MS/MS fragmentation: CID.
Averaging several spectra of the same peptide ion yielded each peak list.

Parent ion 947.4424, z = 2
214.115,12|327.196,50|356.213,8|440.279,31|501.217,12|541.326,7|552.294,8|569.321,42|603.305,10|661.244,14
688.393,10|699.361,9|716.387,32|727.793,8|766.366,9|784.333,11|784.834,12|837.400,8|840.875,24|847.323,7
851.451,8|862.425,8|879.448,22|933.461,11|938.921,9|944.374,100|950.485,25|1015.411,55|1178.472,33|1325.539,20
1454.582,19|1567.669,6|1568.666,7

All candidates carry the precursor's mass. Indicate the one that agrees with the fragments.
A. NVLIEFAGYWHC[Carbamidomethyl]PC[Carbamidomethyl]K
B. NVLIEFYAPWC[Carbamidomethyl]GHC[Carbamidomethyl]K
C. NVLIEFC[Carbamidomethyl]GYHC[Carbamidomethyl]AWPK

Chosen: B (NVLIEFYAPWC[Carbamidomethyl]GHC[Carbamidomethyl]K). Matches among the b and y ions: 12 for A, 19 for B and 13 for C.

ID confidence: firm
Peaks accounted for: y4 = 501.217, y5 = 661.244, y6 = 847.323, y7 = 944.374, y8 = 1015.411, y9 = 1178.472, y10 = 1325.539, y11 = 1454.582, y11²⁺ = 727.793, y12 = 1567.669, y12²⁺ = 784.333, y13²⁺ = 840.875, b2 = 214.115, b3 = 327.196, b4 = 440.279, b5 = 569.321, b6 = 716.387, b7 = 879.448, b8 = 950.485, b5-NH3 = 552.294, b6-NH3 = 699.361, b7-NH3 = 862.425, b8-NH3 = 933.461, a5 = 541.326, a6 = 688.393, a7 = 851.451, parent-NH3²⁺ = 938.921, int. LIE = 356.213, y12²⁺ 13C = 784.834, y12 13C = 1568.666